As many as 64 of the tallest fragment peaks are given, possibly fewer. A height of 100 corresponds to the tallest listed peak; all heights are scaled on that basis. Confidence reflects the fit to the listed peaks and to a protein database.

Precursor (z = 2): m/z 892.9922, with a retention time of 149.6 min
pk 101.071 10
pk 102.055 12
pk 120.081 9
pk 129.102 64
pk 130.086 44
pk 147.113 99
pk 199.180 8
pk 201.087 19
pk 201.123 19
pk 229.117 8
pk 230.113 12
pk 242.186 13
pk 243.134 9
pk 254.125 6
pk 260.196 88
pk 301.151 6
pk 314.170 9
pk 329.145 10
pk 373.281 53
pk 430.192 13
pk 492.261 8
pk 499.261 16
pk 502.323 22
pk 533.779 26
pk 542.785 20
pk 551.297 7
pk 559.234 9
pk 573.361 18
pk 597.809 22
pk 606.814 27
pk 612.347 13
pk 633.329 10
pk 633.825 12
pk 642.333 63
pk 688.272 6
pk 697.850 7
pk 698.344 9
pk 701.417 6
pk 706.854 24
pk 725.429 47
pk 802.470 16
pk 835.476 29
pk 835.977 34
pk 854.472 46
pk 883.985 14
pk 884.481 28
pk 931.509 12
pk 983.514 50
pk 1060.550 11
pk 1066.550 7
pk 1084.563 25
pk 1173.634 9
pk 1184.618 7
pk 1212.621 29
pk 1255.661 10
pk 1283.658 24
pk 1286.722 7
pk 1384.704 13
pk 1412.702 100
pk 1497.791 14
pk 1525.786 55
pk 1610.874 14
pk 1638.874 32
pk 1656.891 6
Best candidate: DINRLLEETQAELLK, firm, 99%
Mods: none
Theoretical neutral mass: 1783.9680 Da
Precursor mass error: +1.0 ppm
Matched intensity: 97%
Backbone bonds with an ion: 13 of 14
From protein: SRC kinase signaling inhibitor 1 (SRCIN1, Q9C0H9)
Taxon: Homo sapiens
Neutral mass: 1783.970 Da
Assigned peaks:
- b12, 1412.702
- y1, 147.113
- y2, 260.196
- y1-H2O, 129.102
- b11^2, 642.333
- b13, 1525.786
- y3, 373.281
- b8, 983.514
- b6, 725.429
- b7, 854.472
- y1-NH3, 130.086
- y14^2 iso1, 835.977
- b14, 1638.874
- y14^2, 835.476
- b10, 1212.621
- precursor-NH3^2, 884.481
- b10^2, 606.814
- b9-H2O^2, 533.779
- b9, 1084.563
- b12^2, 706.854
- b11, 1283.658
- b10-H2O^2, 597.809
- y4, 502.323
- b9^2, 542.785
- a2, 201.123
- internal AE, 201.087
- y5, 573.361
- b4, 499.261
- y7, 802.470
- a14, 1610.874
- a13, 1497.791
- precursor-H2O^2, 883.985
- a12, 1384.704
- y2-H2O, 242.186
- b5, 612.347
- internal ETQA, 430.192
- y8, 931.509
- internal TQ, 230.113
- b11-NH3^2, 633.825
- immonium E, 102.055
- y9, 1060.550
- internal QAE, 329.145
- immonium Q, 101.071
- a11, 1255.661
- b11-H2O^2, 633.329
- y10, 1173.634
- internal LE, 243.134
- internal AEL, 314.170
- b12-NH3^2, 698.344
- b2, 229.117
- b8^2, 492.261
- b9-H2O, 1066.550
- y11, 1286.722
- b12-H2O^2, 697.850
- a10, 1184.618
- y6, 701.417
- internal TQA, 301.151

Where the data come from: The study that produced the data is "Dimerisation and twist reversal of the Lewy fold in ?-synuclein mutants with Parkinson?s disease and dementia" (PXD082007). The sample was prepared from Homo sapiens. Peptides were produced with trypsin as the protease. Peptide fragmentation: HCD.